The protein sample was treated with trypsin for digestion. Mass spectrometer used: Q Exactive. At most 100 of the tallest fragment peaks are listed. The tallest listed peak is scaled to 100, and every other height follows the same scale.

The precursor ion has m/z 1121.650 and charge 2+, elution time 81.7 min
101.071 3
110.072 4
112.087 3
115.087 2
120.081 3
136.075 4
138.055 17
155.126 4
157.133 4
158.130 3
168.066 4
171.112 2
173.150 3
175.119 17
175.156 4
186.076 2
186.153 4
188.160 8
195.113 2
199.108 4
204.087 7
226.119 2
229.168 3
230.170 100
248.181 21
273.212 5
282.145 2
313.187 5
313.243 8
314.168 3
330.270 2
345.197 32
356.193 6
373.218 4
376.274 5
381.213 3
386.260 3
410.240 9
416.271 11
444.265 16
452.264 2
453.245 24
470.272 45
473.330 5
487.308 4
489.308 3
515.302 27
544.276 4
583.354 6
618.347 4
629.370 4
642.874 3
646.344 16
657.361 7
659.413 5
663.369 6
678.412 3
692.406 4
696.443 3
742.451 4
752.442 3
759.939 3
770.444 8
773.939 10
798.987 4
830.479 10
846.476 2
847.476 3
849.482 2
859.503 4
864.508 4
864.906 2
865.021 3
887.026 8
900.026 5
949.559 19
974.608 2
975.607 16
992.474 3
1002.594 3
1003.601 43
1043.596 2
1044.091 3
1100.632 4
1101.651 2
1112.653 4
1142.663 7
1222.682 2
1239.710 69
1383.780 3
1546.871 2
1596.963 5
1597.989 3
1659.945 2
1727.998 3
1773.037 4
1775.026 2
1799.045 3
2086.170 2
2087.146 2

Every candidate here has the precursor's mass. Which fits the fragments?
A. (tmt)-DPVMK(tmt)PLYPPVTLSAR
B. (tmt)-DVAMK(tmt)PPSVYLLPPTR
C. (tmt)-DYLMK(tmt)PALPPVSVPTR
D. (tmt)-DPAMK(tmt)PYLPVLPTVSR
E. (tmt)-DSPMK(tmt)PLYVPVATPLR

Pick B, (tmt)-DVAMK(tmt)PPSVYLLPPTR.

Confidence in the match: 0.99
Interpreted peaks: 112.087 Imm-R-NH3 | 136.075 Imm-Y | 171.112 internal VA | 175.119 y1 | 195.113 internal PP | 199.108 internal PT | 230.170 tag ion | 282.145 internal PPS | 345.197 b1 | 356.193 y3-NH3 | 373.218 y3 | 381.213 internal PPSV | 416.271 a2 | 444.265 b2 | 452.264 y4-H2O | 453.245 y4-NH3 | 470.272 y4 | 487.308 a3 | 489.308 internal MK(tmt) | 515.302 b3 | 544.276 internal PPSVY | 583.354 y5 | 618.347 a4 | 642.874 b8(2+) | 646.344 b4 | 657.361 internal PPSVYL | 659.413 internal VAMK(tmt) | 692.406 b9(2+) | 696.443 y6 | 773.939 b10(2+) | 798.987 y12(2+) | 830.479 b11(2+) | 859.503 y7 | 864.508 y13(2+) | 887.026 b12(2+) | 900.026 y14(2+) | 949.559 y15(2+) | 975.607 a5 | 1003.601 b5 | 1112.653 prec-H2O(2+) | 1142.663 y10 | 1222.682 y11-NH3 | 1239.710 y11 | 1546.871 b10 | 1596.963 y12 | 1659.945 b11 | 1727.998 y13 | 1773.037 b12 | 1799.045 y14